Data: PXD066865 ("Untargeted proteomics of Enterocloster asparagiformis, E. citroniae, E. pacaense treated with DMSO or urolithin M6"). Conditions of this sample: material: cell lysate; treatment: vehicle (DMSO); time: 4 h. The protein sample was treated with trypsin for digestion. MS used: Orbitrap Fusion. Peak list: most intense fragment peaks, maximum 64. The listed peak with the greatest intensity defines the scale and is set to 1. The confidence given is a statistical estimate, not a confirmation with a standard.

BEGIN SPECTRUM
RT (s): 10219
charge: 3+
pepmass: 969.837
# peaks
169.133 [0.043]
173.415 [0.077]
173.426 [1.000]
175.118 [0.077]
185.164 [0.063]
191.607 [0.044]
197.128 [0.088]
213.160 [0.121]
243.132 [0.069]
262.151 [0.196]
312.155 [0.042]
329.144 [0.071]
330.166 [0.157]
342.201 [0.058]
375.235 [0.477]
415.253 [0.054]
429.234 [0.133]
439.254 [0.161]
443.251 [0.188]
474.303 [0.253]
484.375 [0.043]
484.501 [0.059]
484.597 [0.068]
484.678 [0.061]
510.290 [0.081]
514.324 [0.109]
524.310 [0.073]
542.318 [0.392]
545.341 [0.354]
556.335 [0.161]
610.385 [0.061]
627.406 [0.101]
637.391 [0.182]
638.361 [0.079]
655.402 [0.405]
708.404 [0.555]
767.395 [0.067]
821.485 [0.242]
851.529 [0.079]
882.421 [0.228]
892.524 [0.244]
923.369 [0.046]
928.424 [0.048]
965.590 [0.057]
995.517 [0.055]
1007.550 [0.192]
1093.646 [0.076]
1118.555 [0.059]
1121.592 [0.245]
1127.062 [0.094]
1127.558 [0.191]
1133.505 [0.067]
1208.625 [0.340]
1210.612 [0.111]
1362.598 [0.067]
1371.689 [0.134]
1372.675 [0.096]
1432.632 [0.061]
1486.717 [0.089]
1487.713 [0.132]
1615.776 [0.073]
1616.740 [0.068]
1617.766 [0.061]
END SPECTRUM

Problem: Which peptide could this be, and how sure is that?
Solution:
1) VLTDLLPVLEAQEDYSNDALYAVLSR	firm, 99%

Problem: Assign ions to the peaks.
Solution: 169.133 int(PV-CO), 175.118 y(1), 185.164 a(2), 197.128 int(PV), 213.160 b(2), 243.132 int(LE), 262.151 y(2), 312.155 int(LTD-H2O), 329.144 int(EAQ), 330.166 int(LTD), 342.201 int(DLL), 375.235 y(3), 429.234 b(4), 439.254 int(DLLP), 443.251 int(LTDL), 474.303 y(4), 510.290 int(PVLEA), 514.324 a(5), 524.310 b(5)-H2O, 542.318 b(5), 545.341 y(5), 627.406 a(6), 637.391 b(6)-H2O, 655.402 b(6), 708.404 y(6), 821.485 y(7), 851.529 b(8), 892.524 y(8), 1007.550 y(9), 1093.646 b(10), 1121.592 y(10), 1127.062 y(20)^2+, 1127.558 y(20)^2+ isotope, 1208.625 y(11), 1371.689 y(12), 1486.717 y(13), 1487.713 y(13) isotope